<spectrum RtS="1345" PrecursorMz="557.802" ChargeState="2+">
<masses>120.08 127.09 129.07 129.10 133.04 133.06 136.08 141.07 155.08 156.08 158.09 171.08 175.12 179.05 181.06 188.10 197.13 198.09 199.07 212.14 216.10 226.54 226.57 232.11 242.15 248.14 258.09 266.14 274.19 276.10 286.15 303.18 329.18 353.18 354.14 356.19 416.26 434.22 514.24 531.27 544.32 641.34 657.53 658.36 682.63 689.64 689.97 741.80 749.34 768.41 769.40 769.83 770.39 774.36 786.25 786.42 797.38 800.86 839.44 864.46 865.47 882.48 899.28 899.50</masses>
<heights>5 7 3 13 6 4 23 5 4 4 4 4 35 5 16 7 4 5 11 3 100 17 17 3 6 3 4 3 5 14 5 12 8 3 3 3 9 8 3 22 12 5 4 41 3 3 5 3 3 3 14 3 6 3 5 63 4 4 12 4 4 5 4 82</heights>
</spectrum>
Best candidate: SQIQNQLQR - 99%
Elemental formula: C45H79N17O16 | Matched intensity: 60% | Bond coverage: 7 of 8 | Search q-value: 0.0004 | Organism: Fervidobacterium changbaicum | Precursor neutral mass: 1113.589 Da | Peptide ends: one end was not made by the enzyme | Stretches of unproven order: S1-Q2
Ions assigned:
mz,ion
175.12,y1
303.18,y2
416.26,y3
544.32,y4
658.36,y5
786.42,y6
899.50,y7
216.10,b2
329.18,b3
158.09,y1-NH3
286.15,y2-NH3
641.34,y5-NH3
769.40,y6-NH3
882.48,y7-NH3
198.09,b2-H2O
199.07,b2-NH3
188.10,a2
242.15,internal QI
356.19,internal IQN

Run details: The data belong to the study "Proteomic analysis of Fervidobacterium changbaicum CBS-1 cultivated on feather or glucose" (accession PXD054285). Sample species: Fervidobacterium changbaicum. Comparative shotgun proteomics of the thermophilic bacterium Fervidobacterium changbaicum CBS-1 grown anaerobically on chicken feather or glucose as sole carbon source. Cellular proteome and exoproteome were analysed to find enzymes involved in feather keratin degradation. Experimental condition: strain: CBS-1; genome: CP026721. Peptides were generated by digestion with trypsin. Spectra were acquired on Orbitrap Exploris 480.